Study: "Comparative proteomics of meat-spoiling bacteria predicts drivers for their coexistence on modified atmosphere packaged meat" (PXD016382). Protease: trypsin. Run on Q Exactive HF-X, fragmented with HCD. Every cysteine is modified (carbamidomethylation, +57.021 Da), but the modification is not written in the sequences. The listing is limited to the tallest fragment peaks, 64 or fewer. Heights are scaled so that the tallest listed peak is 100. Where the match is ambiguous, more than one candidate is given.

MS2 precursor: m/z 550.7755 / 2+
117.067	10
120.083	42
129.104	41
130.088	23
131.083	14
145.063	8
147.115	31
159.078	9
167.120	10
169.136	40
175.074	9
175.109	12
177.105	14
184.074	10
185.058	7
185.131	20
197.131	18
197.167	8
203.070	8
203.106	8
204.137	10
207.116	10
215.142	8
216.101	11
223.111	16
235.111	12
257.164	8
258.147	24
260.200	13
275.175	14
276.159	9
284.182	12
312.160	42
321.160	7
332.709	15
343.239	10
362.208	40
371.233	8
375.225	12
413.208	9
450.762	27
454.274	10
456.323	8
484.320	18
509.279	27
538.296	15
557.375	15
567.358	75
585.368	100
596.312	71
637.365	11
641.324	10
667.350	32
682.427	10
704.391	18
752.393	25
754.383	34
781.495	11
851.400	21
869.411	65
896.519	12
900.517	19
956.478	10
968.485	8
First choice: GSGFDVYVEK, very high
Formula: C50H73N11O17
Monoisotopic mass: 1099.5186 Da
Precursor mass error: +16.2 ppm
Intensity explained: 21%
Bonds covered: 7 of 9
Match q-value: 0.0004
Species: Carnobacterium maltaromaticum
Precursor neutral mass: 1099.536 Da
Order not fixed by the main ion series: G1-S2, G3-F4
Peaks accounted for: a2 = 117.067, F immonium = 120.083, y1-H2O = 129.104, y1-NH3 = 130.088, b2 = 145.063, y1 = 147.115, b3-H2O = 184.074, y2-H2O = 258.147, y2 = 276.159, y3 = 375.225, y4 = 538.296, y5 = 637.365, y6 = 752.393, y8 = 956.478